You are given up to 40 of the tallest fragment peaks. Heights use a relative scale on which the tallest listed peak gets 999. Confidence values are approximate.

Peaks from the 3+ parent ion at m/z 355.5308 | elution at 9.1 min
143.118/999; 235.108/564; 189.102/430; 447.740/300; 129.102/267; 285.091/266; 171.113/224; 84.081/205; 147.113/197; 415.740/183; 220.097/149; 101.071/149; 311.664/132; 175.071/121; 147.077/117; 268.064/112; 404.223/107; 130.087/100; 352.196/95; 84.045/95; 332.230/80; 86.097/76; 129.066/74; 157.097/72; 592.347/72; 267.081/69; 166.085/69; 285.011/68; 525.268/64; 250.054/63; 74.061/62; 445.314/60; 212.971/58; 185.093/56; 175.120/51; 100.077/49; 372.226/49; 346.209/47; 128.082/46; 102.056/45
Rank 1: AVSSQM(ox)IGKK
Confidence: 0.99
Modifications: oxidation on M6; Formula: C44H81N13O15S; Theoretical neutral mass: 1063.5696 Da; Mass error: +0.9 ppm; Share of listed intensity explained: 55%; Residues the ladder does not order: A1-V2, S4-Q5, G8-K9
Fragment matches:
m/z 74.061: y1++
m/z 84.045: Imm-Q-NH3
m/z 84.081: Imm-K-NH3
m/z 86.097: Imm-L/I
m/z 101.071: Imm-Q
m/z 129.102: y1-H2O
m/z 130.087: y1-NH3
m/z 143.118: a2
m/z 147.113: y1
m/z 171.113: b2
m/z 332.230: y3
m/z 352.196: y6-NH3++
m/z 372.226: y7-CH4SO++
m/z 404.223: y7++
m/z 415.740: y8-CH4SO++
m/z 445.314: y4
m/z 447.740: y8++
m/z 592.347: y5

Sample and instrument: Species: Bos taurus. Sample conditions: strain: German Holstein; material: kidney cortex and medulla; medium: total mixed ration, 15% crude protein. The peptides result from digestion with trypsin. Spectra were acquired on Q Exactive HF.